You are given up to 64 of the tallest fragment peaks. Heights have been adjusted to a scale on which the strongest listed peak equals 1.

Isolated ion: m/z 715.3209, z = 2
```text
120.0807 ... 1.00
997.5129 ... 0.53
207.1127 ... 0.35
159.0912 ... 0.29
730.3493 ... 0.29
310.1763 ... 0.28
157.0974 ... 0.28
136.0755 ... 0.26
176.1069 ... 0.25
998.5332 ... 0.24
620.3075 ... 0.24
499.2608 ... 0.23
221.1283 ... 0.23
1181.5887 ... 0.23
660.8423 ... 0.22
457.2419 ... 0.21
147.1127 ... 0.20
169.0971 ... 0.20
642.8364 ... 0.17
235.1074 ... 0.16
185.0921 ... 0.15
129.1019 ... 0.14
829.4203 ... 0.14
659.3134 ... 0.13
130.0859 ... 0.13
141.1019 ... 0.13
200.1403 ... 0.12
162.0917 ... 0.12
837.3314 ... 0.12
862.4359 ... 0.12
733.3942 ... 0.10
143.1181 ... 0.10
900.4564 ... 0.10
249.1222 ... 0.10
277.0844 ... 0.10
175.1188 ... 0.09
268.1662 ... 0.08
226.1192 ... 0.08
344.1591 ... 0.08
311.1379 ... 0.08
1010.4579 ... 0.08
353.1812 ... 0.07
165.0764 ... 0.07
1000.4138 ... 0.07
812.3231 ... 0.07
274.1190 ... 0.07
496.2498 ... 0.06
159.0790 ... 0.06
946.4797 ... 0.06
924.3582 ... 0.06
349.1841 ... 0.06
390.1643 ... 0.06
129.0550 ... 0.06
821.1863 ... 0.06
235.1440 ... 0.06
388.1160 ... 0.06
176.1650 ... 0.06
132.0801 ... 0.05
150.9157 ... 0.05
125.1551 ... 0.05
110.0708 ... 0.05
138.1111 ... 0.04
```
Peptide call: FSGEM(ox)EIYFYK
Chance of being right: 99%
Mass error: +0.1 ppm | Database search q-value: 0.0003 | Neutral mass: 1428.627 Da
Ions assigned:
mz,ion
147.1127,y1
310.1763,y2
457.2419,y3
620.3075,y4
733.3942,y5
862.4359,y6
235.1074,b2
129.1019,y1-H2O
130.0859,y1-NH3
274.1190,b3-H2O
207.1127,a2
120.0807,imm F
136.0755,imm Y

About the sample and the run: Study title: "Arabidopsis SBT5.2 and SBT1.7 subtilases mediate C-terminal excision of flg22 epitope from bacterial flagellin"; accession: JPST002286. The study sought Arabidopsis apoplastic proteases that cleave bacterial flagellin at the C-terminus of the flg22 epitope. Proteins secreted into submerged culture medium were separated by native two-dimensional electrophoresis, active gel pieces were found with a fluorescence-quenching substrate and identified by in-gel digestion proteomics. Flagellin digests made with medium from wild-type and subtilase mutant plants were compared, and the leaf apoplast proteome was compared with the submerged culture medium proteome. Experimental condition: organism: Arabidopsis thaliana; strain: Columbia; material: native 2D gel piece of submerged culture medium; genotype: wild type; medium: B5 liquid medium with 1% sucrose; extract: in-gel Lys-C/trypsin digest. Peptides were produced with trypsin as the protease. Run on Q Exactive, fragmented with HCD.